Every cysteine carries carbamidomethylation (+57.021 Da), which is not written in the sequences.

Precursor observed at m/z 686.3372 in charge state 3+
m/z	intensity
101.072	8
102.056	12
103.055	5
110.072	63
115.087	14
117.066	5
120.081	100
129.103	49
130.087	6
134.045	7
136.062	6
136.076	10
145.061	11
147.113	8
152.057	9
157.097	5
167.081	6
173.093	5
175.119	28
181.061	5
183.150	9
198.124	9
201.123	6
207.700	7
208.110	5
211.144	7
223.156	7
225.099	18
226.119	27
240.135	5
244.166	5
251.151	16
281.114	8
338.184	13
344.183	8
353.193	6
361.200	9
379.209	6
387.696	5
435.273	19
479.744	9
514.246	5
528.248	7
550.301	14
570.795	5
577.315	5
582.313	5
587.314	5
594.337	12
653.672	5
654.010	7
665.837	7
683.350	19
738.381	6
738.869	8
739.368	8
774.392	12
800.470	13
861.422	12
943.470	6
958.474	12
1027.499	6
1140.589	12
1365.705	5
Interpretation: KSHLQPQLS(+79.97)PSSHDFLR (confident, 99%)
Modified residues: phosphorylation on S9; Elemental formula: C87H138N27O29P; Organism: Neurospora crassa; Precursor neutral mass: 2055.990 Da; Order taken from the database: K1-H3, L4-Q5, P6-S9, F15-L16
Fragment matches: [(120.081, "imm(F)"), (110.072, "imm(H)"), (175.119, "y1"), (226.119, "QP internal"), (435.273, "y3"), (683.350, "y12-H3PO4 2+"), (225.099, "SH internal"), (251.151, "HL internal"), (550.301, "y4"), (338.184, "SHL internal"), (958.474, "y8"), (594.337, "b5"), (861.422, "y7"), (1140.589, "y10-H3PO4"), (774.392, "y6"), (198.124, "b2-H2O"), (479.744, "y8 2+"), (344.183, "y5 2+"), (101.072, "imm(Q)"), (654.010, "precursor-H3PO4 3+ isotope"), (223.156, "HL-CO internal"), (379.209, "HLQ internal"), (353.193, "b3"), (1027.499, "y9-H3PO4"), (570.795, "y10-H3PO4 2+"), (577.315, "b5-NH3"), (514.246, "y9-H3PO4 2+"), (1365.705, "y12-H3PO4"), (653.672, "precursor-H3PO4 3+"), (387.696, "y6 2+")]

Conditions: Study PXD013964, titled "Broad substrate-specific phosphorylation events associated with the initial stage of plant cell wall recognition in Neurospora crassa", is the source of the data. In terms of species, the sample is from Neurospora crassa. Digestion of the proteins employed trypsin. Measurements were performed with Q Exactive as the instrument.